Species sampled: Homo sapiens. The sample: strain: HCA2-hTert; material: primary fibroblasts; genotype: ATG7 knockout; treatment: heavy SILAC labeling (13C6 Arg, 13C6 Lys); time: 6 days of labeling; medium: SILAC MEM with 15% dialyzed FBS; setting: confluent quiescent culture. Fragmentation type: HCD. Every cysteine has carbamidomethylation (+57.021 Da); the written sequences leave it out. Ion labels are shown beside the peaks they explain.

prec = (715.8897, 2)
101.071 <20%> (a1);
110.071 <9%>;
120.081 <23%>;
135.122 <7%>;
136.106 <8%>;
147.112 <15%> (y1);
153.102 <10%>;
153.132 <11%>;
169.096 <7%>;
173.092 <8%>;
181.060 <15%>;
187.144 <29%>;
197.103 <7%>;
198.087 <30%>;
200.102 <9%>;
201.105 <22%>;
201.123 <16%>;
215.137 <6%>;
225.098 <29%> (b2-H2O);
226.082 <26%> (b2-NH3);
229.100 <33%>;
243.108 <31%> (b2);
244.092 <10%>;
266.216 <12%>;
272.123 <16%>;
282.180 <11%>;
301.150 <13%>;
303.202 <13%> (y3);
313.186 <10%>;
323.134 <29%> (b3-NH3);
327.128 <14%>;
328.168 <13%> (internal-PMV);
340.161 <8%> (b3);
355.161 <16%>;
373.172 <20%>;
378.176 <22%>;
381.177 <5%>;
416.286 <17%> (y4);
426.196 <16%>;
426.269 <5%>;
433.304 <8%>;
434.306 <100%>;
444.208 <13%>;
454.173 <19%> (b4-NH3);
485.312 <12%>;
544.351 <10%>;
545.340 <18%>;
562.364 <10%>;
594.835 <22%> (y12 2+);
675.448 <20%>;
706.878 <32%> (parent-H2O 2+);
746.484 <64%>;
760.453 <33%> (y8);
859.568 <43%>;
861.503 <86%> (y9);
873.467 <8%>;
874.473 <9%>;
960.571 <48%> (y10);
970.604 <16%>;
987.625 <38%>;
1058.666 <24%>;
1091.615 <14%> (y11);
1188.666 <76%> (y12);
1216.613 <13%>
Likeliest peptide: QNPMVTGTSVLGVK
How sure: confident, 99%
Modifications: none; Chemical formula: C61H107N17O20S; Bonds covered: 8 of 13; Taxon: Homo sapiens; Measured neutral mass: 1429.765 Da; Residues whose order the peaks leave open: Q1-N2, G7-V10, G12-V13